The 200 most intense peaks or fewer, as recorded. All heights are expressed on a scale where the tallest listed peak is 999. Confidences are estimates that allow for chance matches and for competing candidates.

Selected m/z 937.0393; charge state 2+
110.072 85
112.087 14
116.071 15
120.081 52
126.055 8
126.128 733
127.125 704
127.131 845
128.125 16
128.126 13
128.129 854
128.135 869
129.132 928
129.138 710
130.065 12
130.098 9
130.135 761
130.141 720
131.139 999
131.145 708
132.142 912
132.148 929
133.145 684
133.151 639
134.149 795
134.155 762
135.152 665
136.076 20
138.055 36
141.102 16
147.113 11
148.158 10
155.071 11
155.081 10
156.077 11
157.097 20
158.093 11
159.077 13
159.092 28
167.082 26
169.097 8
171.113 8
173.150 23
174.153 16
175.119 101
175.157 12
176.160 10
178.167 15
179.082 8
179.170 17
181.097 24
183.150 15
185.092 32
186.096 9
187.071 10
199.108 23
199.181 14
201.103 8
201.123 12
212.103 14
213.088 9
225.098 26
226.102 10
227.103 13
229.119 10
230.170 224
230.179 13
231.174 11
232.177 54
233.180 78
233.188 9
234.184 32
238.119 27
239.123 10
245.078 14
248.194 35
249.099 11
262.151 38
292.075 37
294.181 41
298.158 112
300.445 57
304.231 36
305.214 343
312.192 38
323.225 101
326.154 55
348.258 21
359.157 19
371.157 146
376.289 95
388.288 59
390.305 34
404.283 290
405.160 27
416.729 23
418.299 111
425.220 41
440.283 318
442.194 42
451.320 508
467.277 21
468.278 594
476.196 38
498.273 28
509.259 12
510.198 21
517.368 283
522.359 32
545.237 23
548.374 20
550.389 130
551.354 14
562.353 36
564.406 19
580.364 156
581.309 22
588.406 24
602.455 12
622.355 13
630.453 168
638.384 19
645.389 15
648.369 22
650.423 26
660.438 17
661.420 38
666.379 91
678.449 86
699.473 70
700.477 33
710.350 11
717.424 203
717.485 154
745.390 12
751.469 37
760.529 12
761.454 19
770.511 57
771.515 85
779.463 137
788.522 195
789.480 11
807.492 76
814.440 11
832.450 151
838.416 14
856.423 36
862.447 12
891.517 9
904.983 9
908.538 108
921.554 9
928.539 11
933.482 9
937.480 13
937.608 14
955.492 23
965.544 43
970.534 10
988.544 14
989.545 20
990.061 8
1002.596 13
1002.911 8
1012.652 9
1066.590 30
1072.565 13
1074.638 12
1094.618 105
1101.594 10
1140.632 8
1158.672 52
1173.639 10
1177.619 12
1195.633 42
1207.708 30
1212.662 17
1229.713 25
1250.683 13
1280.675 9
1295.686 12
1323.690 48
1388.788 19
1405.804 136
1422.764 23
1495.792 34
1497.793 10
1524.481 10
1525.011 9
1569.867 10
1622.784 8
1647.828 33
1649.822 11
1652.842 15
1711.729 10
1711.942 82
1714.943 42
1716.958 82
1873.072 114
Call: [TMTpro]-YPTLWTEQVK[TMTpro]
Reliability: 0.99
Mods: a TMTpro tag on the N-terminus and a TMTpro tag on K10; Formula: C76[13C]14H139N15[15N]4O23; Precursor error: -0.1 ppm; Bond coverage: 8 of 9; Organism: Homo sapiens; Precursor neutral mass: 1872.064 Da; Order not fixed by the main ion series: P2-T3
Peak assignments:
451.320,y1
550.389,y2
678.449,y3
807.492,y4
908.538,y5
1094.618,y6
1207.708,y7
1405.804,y9
468.278,b1
666.379,b3
779.463,b4
965.544,b5
1066.590,b6
1195.633,b7
1323.690,b8
1422.764,b9
660.438,y3-H2O
661.420,y3-NH3
789.480,y4-H2O
891.517,y5-NH3
1388.788,y9-NH3
648.369,b3-H2O
761.454,b4-H2O
1177.619,b7-H2O
440.283,a1
638.384,a3
751.469,a4
1873.072,parent
294.181,internal-PTL-H2O
312.192,internal-PTL
359.157,internal-TEQ
498.273,internal-PTLW
545.237,internal-WTEQ
136.076,imm(Y)
159.092,imm(W)
305.214,cleaved tag
126.128,tag reporter
127.125,tag reporter
127.131,tag reporter
128.125,tag reporter
128.126,tag reporter
128.129,tag reporter
128.135,tag reporter
129.132,tag reporter
129.138,tag reporter
130.135,tag reporter
130.141,tag reporter
131.139,tag reporter
131.145,tag reporter
132.142,tag reporter
132.148,tag reporter
133.145,tag reporter
133.151,tag reporter
134.149,tag reporter
134.155,tag reporter
135.152,tag reporter

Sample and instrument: Taxon: Homo sapiens. Proteolytic enzyme: trypsin. Measured on Q Exactive HF-X. Charge deconvolution was applied to those fragments whose charge was readable.